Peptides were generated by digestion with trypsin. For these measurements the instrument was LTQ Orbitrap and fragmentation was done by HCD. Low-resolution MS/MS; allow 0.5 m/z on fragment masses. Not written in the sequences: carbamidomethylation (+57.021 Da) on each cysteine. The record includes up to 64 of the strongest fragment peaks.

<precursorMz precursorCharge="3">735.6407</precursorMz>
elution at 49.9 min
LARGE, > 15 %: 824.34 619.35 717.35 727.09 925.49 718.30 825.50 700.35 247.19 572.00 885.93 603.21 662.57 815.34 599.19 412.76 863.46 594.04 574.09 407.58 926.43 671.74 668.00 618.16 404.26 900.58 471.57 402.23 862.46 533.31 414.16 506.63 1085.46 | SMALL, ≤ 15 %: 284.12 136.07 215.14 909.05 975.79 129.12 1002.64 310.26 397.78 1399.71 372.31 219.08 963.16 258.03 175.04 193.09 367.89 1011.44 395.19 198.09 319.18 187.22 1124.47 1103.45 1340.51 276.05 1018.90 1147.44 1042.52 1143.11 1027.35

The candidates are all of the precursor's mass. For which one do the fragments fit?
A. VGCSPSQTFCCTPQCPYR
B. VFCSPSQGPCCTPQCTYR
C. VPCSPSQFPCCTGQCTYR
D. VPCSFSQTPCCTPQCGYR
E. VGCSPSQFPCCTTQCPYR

Answer: B, VFCSPSQGPCCTPQCTYR. Matching the b and y ions to the spectrum gives 3 for A, 13 for B, 4 for C, 5 for D and 8 for E.

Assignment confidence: 0.99
Fragment assignments:
mz,ion
824.34,y6
727.09,y5
925.49,y7
825.50,y6 isotope
700.35,y11 2+
247.19,b2
599.19,y4
412.76,y6 2+
863.46,b8
926.43,y7 isotope
671.74,y10 2+
1085.46,y8
136.07,Y immonium
1399.71,y11
219.08,a2
175.04,y1